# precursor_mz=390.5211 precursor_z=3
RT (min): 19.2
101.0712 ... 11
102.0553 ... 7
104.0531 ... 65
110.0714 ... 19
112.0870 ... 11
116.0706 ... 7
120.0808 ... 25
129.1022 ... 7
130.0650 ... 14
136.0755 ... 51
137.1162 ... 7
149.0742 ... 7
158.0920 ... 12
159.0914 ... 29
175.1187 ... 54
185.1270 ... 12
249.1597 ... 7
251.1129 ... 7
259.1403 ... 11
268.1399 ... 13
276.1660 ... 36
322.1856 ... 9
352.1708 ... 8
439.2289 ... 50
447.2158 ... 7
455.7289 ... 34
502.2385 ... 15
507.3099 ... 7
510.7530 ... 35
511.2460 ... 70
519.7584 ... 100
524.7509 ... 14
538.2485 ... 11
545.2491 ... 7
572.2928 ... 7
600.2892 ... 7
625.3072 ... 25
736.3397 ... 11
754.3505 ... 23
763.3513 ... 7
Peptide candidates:
1) MQREWYTR [99%]
Modified residues: none; Elemental formula: C51H76N16O14S; Intensity explained: 77%; From protein: SWI/SNF-related matrix-associated actin-dependent regulator of chromatin subfamily A member 5 (SMARCA5, O60264); Organism: Homo sapiens; Order not shown by the fragments: none
Ion assignments: 175.1187 [y1]; 276.1660 [y2]; 439.2289 [y3]; 625.3072 [y4]; 754.3505 [y5]; 455.7289 [y6²⁺]; 519.7584 [y7²⁺]; 545.2491 [b4]; 158.0920 [y1-NH3]; 259.1403 [y2-NH3]; 736.3397 [y5-H2O]; 447.2158 [y6-NH3²⁺]; 510.7530 [y7-H2O²⁺]; 511.2460 [y7-NH3²⁺]; 600.2892 [int(QREW)]; 101.0712 [imm Q]; 102.0553 [imm E]; 104.0531 [imm M]; 112.0870 [imm R-NH3]; 136.0755 [imm Y]; 159.0914 [imm W]

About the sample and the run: The analysed material came from Homo sapiens. Sample details: strain: HEK293; material: cells; extract: total proteome; method: SILAC labelling; fraction: 06. Protein cleavage by trypsin. Peptide fragmentation: HCD.